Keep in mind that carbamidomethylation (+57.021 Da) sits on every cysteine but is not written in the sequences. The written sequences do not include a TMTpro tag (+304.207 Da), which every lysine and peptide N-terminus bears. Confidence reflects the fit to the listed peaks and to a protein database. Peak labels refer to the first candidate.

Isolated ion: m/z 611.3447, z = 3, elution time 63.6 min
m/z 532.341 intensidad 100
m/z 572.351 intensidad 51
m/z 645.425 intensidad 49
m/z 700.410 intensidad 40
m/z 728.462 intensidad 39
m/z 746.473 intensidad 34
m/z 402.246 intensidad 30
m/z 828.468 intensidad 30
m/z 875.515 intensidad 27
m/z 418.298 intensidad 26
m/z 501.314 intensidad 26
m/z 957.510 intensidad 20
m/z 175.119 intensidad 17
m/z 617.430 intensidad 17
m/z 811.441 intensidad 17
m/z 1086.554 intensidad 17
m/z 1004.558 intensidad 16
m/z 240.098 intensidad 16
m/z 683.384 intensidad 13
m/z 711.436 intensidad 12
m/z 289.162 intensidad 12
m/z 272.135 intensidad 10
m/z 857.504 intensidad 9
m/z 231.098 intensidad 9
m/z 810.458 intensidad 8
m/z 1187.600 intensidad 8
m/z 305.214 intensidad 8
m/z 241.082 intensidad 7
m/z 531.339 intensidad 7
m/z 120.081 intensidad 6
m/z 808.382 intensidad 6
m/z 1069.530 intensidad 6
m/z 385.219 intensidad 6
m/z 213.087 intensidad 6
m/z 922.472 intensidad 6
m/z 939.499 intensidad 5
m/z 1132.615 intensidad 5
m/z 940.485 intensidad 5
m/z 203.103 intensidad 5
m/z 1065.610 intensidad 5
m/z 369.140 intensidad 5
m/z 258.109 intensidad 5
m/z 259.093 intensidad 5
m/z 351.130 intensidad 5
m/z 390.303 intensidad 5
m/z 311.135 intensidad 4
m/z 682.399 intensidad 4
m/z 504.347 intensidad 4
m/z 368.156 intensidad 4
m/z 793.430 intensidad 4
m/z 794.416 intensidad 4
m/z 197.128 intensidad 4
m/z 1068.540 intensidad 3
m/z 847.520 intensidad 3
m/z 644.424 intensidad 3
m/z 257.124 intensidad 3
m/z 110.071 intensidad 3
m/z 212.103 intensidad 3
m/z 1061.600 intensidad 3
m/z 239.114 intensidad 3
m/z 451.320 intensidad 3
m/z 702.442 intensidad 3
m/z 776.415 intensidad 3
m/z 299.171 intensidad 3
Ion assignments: 175.119 [y1 +R]; 289.162 [y2 +N]; 402.246 [y3 +L]; 501.314 [y4 +V]; 572.351 [y5 +A]; 700.410 [y6 +Q]; 828.468 [y7 +Q]; 957.510 [y8 +E]; 1086.554 [y9 +E]; 1187.600 [y10 +T]; 418.298 [b1 +L]; 532.341 [b2 +N]; 645.425 [b3 +I]; 746.473 [b4 +T]; 875.515 [b5 +E]; 1004.558 [b6 +E]; 1132.615 [b7 +Q]; 272.135 [y2-NH3]; 385.219 [y3-NH3]; 683.384 [y6-NH3]; 811.441 [y7-NH3]; 939.499 [y8-H2O]; 940.485 [y8-NH3]; 1068.540 [y9-H2O]; 1069.530 [y9-NH3]; 728.462 [b4-H2O]; 857.504 [b5-H2O]; 390.303 [a1]; 504.347 [a2]; 617.430 [a3]; 847.520 [a5]; 203.103 [internal TE-CO]; 213.087 [internal TE-H2O]; 231.098 [internal TE]; 240.098 [internal EQ-H2O]; 241.082 [internal EE-H2O]; 257.124 [internal QQ]; 258.109 [internal EQ]; 259.093 [internal EE]; 299.171 [internal QAV]; 305.214 [whole tag]
Suggested sequence: LNITEEQQAVLNR (prob. 99%)
Modified residues: only the fixed ones
Error: -0.1 ppm
Bonds covered: 12 of 12
Protein match: Echinoderm microtubule-associated protein-like 1 (Eml1, Q4V8C3)
Location: 66-78
Taxon: Rattus norvegicus
Measured neutral mass: 1831.012 Da

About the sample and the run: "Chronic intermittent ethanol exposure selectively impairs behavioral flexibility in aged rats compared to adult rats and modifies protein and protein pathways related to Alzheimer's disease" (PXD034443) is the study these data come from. The specimen is from Rattus norvegicus. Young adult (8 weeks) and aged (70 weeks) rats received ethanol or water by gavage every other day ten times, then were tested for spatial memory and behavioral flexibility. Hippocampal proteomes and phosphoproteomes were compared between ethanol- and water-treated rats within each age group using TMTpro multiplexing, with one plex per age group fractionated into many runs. The sample: material: hippocampus; time: young adult (8 weeks old at start); tmt mix: ethanol gavage and water gavage rats; fraction: 22. The sample was digested using trypsin. Acquisition was done on Q Exactive HF.